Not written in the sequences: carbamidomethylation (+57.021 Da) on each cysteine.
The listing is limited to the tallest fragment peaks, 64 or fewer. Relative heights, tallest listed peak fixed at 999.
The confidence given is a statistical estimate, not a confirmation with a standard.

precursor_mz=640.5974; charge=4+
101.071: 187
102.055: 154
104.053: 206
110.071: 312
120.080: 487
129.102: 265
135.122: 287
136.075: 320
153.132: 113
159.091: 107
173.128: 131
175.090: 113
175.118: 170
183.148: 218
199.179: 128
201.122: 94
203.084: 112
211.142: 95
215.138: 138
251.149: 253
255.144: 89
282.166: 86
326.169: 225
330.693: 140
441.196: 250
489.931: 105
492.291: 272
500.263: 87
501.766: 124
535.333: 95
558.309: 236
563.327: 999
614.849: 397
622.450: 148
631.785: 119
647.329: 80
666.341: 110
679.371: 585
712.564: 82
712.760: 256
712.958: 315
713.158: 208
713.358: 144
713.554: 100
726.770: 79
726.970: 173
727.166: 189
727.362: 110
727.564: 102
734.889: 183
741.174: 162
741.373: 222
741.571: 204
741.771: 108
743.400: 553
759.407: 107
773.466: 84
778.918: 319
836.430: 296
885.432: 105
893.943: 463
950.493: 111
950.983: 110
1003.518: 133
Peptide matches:
* HLLQAPLDDAQEILQARFPMPR 0.90
Chemical formula: C114H183N33O32S | Bonds covered: 15 of 21 | Protein match: Protein transport protein Sec23B (SEC23B, Q15437) | Position in protein: 685-706 | Organism: Homo sapiens | Precursor neutral mass: 2558.360 Da | Stretches of unproven order: H1-L2, L3-Q4, Q15-R17, P19-P21
What each peak is: 101.07 [imm. Q], 102.06 [imm. E], 104.05 [imm. M], 110.07 [imm. H], 120.08 [imm. F], 175.12 [y1], 183.15 [PL-CO internal], 211.14 [PL internal], 251.15 [b2], 255.14 [y2-NH3], 282.17 [b5++], 326.17 [PLD internal], 330.69 [b6++], 441.20 [PLDD internal], 492.29 [b4], 500.26 [y4], 501.77 [y8++], 535.33 [a5], 558.31 [y9++], 563.33 [b5], 614.85 [y10++], 647.33 [y5], 679.37 [y11++], 734.89 [y12-NH3++], 743.40 [y12++], 773.47 [b7], 778.92 [y13++], 836.43 [y14++], 885.43 [y15-NH3++], 893.94 [y15++], 950.49 [y16++], 1003.52 [b9]

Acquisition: Sampled organism(s): Homo sapiens. Proteins were subjected to digestion with trypsin. The experiment used HCD for fragmentation.